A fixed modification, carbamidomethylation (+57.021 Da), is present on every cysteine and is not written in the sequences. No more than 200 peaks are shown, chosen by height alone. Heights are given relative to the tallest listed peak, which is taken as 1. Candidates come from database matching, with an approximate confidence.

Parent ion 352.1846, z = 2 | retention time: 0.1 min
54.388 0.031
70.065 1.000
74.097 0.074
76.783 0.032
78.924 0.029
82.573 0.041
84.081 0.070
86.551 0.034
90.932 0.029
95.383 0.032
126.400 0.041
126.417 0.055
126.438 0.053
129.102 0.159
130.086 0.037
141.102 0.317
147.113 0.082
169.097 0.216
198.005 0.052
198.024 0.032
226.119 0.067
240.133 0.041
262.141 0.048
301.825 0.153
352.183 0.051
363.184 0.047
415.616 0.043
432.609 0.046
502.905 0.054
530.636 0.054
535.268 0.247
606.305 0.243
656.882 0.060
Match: PAATTDK (99%)
Error: -0.2 ppm; Taxon: Sordaria macrospora; Observed mass: 702.355 Da
Peaks accounted for: y1 147.113, y2 262.141, y3 363.184, y5 535.268, y6 606.305, b2 169.097, b3 240.133, y1-H2O 129.102, y1-NH3 130.086, a2 141.102, precursor 2+ 352.183, immonium P 70.065, immonium K-NH3 84.081

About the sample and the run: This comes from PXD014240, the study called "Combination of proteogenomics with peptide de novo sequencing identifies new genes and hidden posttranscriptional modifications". Sample species: Sordaria macrospora. The sample: strain: R19027 (wild type); genotype: wild type; genome: PRJNA391581; material: mycelium; time: 7 days; medium: BMM liquid medium; method: trypsin digestion, pH 8. Protein cleavage by trypsin.